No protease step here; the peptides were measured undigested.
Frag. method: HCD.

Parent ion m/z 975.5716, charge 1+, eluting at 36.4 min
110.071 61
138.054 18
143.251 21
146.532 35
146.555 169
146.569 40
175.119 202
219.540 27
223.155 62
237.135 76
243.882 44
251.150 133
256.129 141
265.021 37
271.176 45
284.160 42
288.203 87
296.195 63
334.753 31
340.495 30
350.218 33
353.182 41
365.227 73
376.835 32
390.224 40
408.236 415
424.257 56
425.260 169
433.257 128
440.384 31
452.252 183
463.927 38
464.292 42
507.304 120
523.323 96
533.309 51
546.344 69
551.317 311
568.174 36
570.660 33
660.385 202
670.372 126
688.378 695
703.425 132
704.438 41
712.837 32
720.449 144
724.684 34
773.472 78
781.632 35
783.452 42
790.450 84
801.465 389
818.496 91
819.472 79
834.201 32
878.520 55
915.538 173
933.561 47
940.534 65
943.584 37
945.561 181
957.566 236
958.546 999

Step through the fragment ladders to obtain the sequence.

At charge 1+, a precursor m/z of 975.5716 gives a neutral mass of 974.564 Da.

Stepping through the y ions from the C-terminus, beginning from water plus a proton (19.018):
y1 175.119: +156.101 = R
y2 288.203: +113.084 = L/I
y3 425.260: +137.057 = H
y(n) 720.449: +295.189 = unidentified residues
y(n) 878.520: +158.071 = a gap that may be A + S, or G + T (this step gives no order)
Going from the last y ion to the whole peptide (MH+): 97.05 = P

Series: b; read from: N-terminus; start: a proton (1.007):
b(n) 256.129: +255.122 = unidentified residues
b(n) 353.182: +97.053 = P
b(n) 452.252: +99.070 = V
b(n) 551.317: +99.065 = V
b(n) 688.378: +137.061 = H
b(n) 801.465: +113.087 = L/I
Mass difference, last b ion to MH+ minus H2O: 156.10 = R

Combined: P(158.071 Da)PVVHLR. These steps give only the mass of each gap. Each L may be isoleucine.

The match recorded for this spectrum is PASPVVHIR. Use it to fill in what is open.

158.071: AS, 158.069 by calculation
Peptide mass: 974.566 Da (calculated).

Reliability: 99%
Annotated peaks: y1 at 175.119, y2 at 288.203, y3 at 425.260, y6 at 720.449, y8 at 878.520, b3 at 256.129, b4 at 353.182, b5 at 452.252, b6 at 551.317, b7 at 688.378, b8 at 801.465, y4-17 at 507.304, y6-17 at 703.425, y7-17 at 790.450, b6-18 at 533.309, b7-18 at 670.372, b8-18 at 783.452, a5 at 424.257, a6 at 523.323, a7 at 660.385, a8 at 773.472, precursor-18 at 957.566, precursor-17 at 958.546, int. HI-28 at 223.155, int. VH at 237.135, int. HI at 251.150, int. SPV at 284.160, int. PVV at 296.195, int. VHI at 350.218, int. PVVH at 433.257, int. PVVHI at 546.344, imm(H) at 110.071